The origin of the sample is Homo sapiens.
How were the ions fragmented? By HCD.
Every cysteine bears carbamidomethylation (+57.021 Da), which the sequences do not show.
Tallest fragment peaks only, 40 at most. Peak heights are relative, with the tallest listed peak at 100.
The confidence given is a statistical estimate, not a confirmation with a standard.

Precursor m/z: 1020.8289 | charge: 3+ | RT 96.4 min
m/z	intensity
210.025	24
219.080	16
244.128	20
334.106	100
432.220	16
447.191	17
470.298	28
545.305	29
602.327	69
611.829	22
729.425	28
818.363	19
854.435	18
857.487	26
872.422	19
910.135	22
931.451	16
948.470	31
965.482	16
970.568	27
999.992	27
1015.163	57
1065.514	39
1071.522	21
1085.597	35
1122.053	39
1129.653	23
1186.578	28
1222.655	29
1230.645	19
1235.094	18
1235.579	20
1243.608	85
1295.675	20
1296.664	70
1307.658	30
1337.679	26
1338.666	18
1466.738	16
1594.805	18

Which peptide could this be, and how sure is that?
SMDLKNELMYQLEQDHDLQAILQER (secure)

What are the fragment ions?
432.220: y3 +QER
545.305: y4 +L
729.425: y6 +AI
857.487: y7 +Q
970.568: y8 +L
1085.597: y9 +D
1222.655: y10 +H
611.829: y10^2
1337.679: y11 +D
1594.805: y13 +EQ
854.435: y14^2 +L
999.992: y16^2 +YQ
1065.514: y17^2 +M
1122.053: y18^2 +L
1186.578: y19^2 +E
1243.608: y20^2 +N
1307.658: y21^2 +K
219.080: b2 +SM
334.106: b3 +D
447.191: b4 +L
818.363: b7 +KNE
931.451: b8 +L
1235.094: y20-17^2
1015.163: precursor-17^3

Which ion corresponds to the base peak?
The signal at m/z 334.106 is annotated b3: the first 3 residues (SMD), charge 1+.